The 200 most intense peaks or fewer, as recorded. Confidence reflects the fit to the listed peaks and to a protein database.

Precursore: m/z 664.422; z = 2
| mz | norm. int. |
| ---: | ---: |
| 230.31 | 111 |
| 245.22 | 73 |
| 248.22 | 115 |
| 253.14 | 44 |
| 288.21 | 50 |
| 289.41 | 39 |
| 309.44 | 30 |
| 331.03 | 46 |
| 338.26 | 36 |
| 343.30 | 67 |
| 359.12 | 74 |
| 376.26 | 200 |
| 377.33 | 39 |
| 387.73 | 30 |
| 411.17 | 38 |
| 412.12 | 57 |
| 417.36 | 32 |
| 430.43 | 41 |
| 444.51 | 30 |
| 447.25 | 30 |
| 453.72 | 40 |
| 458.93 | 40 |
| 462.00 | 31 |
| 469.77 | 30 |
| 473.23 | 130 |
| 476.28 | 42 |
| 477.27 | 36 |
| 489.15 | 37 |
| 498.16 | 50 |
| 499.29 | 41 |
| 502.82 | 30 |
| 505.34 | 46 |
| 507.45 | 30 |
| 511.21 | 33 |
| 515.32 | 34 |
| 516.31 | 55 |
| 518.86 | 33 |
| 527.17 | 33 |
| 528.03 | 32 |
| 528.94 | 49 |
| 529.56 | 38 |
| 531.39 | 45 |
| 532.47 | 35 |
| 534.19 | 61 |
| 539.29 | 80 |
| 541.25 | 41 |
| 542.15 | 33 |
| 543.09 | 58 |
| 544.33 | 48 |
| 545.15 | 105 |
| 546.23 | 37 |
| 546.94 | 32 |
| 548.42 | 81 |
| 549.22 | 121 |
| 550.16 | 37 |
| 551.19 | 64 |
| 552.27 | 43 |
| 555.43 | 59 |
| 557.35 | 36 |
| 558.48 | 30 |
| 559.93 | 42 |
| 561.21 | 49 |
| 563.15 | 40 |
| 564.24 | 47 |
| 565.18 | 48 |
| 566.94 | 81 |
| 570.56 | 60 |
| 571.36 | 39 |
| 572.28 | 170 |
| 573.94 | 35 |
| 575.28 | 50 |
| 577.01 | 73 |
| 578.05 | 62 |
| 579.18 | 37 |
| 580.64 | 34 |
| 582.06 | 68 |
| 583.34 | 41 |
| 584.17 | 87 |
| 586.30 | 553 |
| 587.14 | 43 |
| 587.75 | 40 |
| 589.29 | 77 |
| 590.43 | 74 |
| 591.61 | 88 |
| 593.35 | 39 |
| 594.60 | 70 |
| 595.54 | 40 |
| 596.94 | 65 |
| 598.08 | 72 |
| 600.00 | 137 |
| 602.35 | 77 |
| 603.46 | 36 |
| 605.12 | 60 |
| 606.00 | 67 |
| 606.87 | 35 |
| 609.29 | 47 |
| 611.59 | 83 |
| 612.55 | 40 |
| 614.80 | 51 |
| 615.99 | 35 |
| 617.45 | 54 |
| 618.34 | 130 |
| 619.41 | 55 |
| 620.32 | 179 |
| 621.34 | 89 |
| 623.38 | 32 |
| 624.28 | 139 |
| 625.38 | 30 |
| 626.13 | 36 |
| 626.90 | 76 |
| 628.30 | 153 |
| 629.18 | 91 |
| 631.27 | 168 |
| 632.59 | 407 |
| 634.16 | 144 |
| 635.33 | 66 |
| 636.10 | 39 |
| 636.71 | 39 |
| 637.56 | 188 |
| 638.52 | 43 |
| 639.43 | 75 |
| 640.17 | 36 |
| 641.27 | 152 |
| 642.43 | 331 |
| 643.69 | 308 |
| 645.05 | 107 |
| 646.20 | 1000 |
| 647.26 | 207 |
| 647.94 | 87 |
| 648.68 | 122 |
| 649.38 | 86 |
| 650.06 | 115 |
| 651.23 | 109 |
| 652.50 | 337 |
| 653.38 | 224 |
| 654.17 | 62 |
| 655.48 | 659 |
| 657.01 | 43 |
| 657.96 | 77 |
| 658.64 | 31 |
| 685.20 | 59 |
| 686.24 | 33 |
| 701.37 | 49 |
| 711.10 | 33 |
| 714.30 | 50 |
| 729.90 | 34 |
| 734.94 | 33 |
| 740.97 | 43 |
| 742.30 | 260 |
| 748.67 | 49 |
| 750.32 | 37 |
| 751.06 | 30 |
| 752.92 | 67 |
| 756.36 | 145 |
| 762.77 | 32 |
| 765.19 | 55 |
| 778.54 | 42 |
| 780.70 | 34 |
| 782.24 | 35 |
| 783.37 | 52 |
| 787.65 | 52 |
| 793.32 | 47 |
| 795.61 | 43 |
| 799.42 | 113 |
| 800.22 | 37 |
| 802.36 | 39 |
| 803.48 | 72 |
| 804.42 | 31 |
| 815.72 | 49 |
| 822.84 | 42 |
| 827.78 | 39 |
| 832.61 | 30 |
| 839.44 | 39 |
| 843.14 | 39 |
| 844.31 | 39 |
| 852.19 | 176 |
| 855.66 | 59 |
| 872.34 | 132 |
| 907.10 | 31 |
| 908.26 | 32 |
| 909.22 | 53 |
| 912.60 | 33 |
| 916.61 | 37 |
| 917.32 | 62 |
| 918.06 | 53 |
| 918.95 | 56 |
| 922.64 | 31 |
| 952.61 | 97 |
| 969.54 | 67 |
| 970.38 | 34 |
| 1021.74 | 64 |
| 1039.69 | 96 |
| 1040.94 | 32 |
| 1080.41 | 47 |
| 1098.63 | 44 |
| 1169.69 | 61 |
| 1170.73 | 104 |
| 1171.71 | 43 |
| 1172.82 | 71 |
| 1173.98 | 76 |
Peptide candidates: {"[TMT6plex]-ENVK[Acetyl]PIK[TMT6plex]": "high, 98%"}
Modified residues: a TMT 6/10/11-plex tag on the N-terminus, acetylation on K4 and a TMT 6/10/11-plex tag on K7
Chemical formula: C55[13C]8H108N12[15N]2O16
Share of listed intensity explained: 15%
Taxon: Homo sapiens
Neutral mass: 1326.829 Da
Order not fixed by the main ion series: none
Fragment ions: {"376.26": "y1", "586.30": "y3", "756.36": "y4", "969.54": "y6", "473.23": "b2", "572.28": "b3", "742.30": "b4", "839.44": "b5", "952.61": "b6 or y6-NH3", "655.48": "precursor-H2O^2+", "377.33": "y1 isotope", "587.14": "y3 isotope", "970.38": "y6 isotope"}

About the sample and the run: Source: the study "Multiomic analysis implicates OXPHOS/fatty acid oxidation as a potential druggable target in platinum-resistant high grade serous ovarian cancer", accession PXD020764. The origin of the sample is Homo sapiens. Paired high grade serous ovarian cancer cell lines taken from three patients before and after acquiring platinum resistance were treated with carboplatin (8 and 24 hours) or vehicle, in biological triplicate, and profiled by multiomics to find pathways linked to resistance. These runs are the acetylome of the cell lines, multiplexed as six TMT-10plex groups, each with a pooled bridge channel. Recorded for this sample: material: cells; health: high grade serous ovarian cancer; extract: acetyl-lysine peptide enrichment (acetylome); multiplexed conditions: cell line pairs (platinum-sensitive and resistant), carboplatin 8 h, 24 h or vehicle, plus bridge channel. The proteins were cleaved with trypsin. Instrument: Orbitrap Fusion, CID. The fragment scans are low resolution (about ±0.5 m/z).